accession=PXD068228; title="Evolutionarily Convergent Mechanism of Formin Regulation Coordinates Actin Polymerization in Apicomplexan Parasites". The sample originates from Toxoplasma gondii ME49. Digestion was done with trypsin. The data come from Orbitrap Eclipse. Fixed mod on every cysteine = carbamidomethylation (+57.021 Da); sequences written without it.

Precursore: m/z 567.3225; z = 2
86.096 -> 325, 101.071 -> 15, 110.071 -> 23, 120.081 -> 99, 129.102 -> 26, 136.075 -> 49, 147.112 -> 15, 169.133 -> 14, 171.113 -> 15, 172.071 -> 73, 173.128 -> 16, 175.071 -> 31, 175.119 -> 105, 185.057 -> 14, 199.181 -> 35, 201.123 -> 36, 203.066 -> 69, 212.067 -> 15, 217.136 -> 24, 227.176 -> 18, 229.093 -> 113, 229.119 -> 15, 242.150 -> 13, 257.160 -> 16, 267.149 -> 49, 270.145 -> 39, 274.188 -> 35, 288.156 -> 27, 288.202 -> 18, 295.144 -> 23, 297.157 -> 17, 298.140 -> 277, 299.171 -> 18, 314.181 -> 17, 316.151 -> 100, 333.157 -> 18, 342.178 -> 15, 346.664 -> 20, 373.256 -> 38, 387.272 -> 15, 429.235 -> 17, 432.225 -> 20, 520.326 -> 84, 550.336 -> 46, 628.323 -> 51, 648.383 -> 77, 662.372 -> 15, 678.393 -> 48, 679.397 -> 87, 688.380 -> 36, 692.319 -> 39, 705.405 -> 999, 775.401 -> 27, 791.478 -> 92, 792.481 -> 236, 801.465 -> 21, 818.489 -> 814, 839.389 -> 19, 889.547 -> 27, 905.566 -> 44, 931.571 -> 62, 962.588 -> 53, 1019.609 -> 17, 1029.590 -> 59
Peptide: DSILGQFVVR
Confidence: 99%
Chemical formula: C51H84N14O15
Matched intensity: 70%
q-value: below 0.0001
Precursor neutral mass: 1132.630 Da
Ion assignments: {"175.119": "y1", "274.188": "y2", "373.256": "y3", "520.326": "y4", "648.383": "y5", "705.405": "y6", "818.489": "y7", "931.571": "y8", "203.066": "b2", "316.151": "b3", "429.235": "b4", "257.160": "y2-NH3", "688.380": "y6-NH3", "801.465": "y7-NH3", "185.057": "b2-H2O", "298.140": "b3-H2O", "175.071": "a2", "288.156": "a3", "171.113": "internal LG", "173.128": "internal SI-CO", "199.181": "internal IL-CO", "201.123": "internal SI", "227.176": "internal IL", "299.171": "internal LGQ", "333.157": "internal GQF", "432.225": "internal GQFV", "86.096": "immonium L/I", "101.071": "immonium Q", "120.081": "immonium F"}